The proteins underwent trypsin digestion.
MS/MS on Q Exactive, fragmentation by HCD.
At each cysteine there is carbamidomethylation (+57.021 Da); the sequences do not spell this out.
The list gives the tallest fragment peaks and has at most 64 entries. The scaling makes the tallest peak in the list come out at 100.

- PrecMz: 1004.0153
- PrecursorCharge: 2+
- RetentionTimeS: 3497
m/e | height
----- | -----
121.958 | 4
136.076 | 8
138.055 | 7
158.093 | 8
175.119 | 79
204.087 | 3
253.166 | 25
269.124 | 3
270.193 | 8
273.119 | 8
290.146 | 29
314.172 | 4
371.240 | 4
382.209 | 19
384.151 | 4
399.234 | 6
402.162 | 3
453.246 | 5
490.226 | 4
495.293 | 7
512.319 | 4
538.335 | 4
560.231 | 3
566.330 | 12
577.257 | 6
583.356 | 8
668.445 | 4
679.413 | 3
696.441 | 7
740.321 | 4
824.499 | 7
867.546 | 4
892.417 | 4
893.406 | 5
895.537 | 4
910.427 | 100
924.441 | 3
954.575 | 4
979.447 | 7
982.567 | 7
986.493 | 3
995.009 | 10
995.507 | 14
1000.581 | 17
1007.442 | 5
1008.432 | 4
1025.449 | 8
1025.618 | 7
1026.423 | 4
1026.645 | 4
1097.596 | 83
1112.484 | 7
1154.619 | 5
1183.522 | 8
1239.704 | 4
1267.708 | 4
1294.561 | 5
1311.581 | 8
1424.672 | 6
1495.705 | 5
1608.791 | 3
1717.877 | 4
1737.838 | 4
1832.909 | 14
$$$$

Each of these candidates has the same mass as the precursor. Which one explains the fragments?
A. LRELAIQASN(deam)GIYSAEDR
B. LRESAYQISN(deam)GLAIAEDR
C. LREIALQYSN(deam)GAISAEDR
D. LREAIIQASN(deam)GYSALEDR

Chosen: A (LRELAIQASN(deam)GIYSAEDR).

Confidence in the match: 0.99
Fragment ions: 175.119 -> y1+, 290.146 -> y2+, 490.226 -> y4+, 577.257 -> y5+, 740.321 -> y6+, 910.427 -> y8+, 1025.449 -> y9+, 1112.484 -> y10+, 1183.522 -> y11+, 1311.581 -> y12+, 1424.672 -> y13+, 1495.705 -> y14+, 1608.791 -> y15+, 1737.838 -> y16+, 270.193 -> b2+, 399.234 -> b3+, 512.319 -> b4+, 583.356 -> b5+, 696.441 -> b6+, 824.499 -> b7+, 895.537 -> b8+, 982.567 -> b9+, 1097.596 -> b10+, 1154.619 -> b11+, 1267.708 -> b12+, 1717.877 -> b16+, 1832.909 -> b17+, 158.093 -> y1-NH3+, 273.119 -> y2-NH3+, 402.162 -> y3-NH3+, 560.231 -> y5-NH3+, 892.417 -> y8-H2O+, 893.406 -> y8-NH3+, 1007.442 -> y9-H2O+, 1008.432 -> y9-NH3+, 1294.561 -> y12-NH3+, 253.166 -> b2-NH3+, 382.209 -> b3-NH3+, 495.293 -> b4-NH3+, 566.330 -> b5-NH3+, 679.413 -> b6-NH3+, 371.240 -> a3+, 668.445 -> a6+, 867.546 -> a8+, 954.575 -> a9+, 1239.704 -> a12+, 995.009 -> prec-H2O++, 995.507 -> prec-NH3++, 314.172 -> int. ELA, 136.076 -> Imm-Y